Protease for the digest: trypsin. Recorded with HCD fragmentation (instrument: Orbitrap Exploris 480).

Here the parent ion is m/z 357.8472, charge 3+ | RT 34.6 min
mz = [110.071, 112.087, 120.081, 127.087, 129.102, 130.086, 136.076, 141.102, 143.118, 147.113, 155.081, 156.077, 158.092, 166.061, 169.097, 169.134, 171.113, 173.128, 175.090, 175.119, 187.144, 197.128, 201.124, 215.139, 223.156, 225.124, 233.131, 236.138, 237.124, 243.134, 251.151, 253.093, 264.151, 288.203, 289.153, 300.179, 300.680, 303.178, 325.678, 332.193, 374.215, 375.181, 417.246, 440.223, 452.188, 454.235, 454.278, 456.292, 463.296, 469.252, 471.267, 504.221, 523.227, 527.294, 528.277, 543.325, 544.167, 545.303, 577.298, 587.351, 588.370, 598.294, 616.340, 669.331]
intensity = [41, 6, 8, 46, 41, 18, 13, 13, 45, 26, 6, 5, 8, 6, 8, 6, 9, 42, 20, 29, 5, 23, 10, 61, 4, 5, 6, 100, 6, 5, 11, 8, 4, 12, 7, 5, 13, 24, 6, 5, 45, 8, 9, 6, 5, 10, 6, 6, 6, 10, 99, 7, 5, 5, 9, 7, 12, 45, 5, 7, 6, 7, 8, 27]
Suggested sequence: AMSLAEHNAK
ID confidence: almost certain, 99%
PTMs: none
Monoisotopic mass: 1070.5179 Da
Mass error: +1.8 ppm
Explained intensity: 19%
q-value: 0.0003
Order not fixed by the main ion series: A1-L4, N8-A9
Fragment ions: 110.071 imm H; 129.102 y1-18; 130.086 y1-17; 147.113 y1; 175.090 a2; 201.124 y2-17; 332.193 y3; 469.252 y4; 598.294 y5; 669.331 y6